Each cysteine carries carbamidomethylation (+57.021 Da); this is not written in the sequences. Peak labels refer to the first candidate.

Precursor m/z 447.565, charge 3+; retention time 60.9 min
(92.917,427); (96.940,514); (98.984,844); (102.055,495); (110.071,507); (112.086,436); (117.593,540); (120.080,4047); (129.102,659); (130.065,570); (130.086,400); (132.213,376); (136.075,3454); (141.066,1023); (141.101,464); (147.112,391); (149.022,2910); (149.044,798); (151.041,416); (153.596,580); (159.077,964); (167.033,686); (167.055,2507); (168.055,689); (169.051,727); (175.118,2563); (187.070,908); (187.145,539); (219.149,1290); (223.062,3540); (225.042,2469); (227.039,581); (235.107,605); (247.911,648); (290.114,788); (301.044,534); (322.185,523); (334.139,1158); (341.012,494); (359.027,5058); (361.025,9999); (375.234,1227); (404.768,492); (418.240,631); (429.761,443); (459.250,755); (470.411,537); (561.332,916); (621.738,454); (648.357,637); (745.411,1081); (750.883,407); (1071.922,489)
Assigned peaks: 175.118 (y(1)+ +R), 375.234 (y(3)+ +SI), 561.332 (y(5)+ +SV), 648.357 (y(6)+ +S), 745.411 (y(7)+ +P), 187.070 (b(2)+ +AD), 334.139 (b(3)+ +F), 159.077 (a(2)+), 112.086 (imm. R-NH3), 120.080 (imm. F), 136.075 (imm. Y)
Best hit: ADFVYPSSVSIR, probability 99%
Molecular formula: C61H93N15O19
Theoretical neutral mass: 1339.6772 Da
Explained intensity: 27%
Bond coverage: 7 of 11
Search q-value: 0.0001
Taxon: Nitrospira moscoviensis

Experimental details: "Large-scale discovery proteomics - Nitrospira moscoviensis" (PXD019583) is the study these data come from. Organism(s): Nitrospira moscoviensis. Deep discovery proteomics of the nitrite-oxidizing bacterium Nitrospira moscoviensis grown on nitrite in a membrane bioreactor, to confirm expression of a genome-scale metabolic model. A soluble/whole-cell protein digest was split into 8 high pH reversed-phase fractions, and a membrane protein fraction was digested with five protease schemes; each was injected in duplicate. Sample details: run type: fraction series; strain: M-1; genome: NZ_CP011801.1; material: cells; medium: NOB mineral salts medium with nitrite; setting: membrane bioreactor, steady state; extract: soluble protein fraction, high pH reversed-phase fractionated; fraction: high pH fraction 4. Proteolytic enzyme: trypsin. Mass spectrometer used: Q Exactive.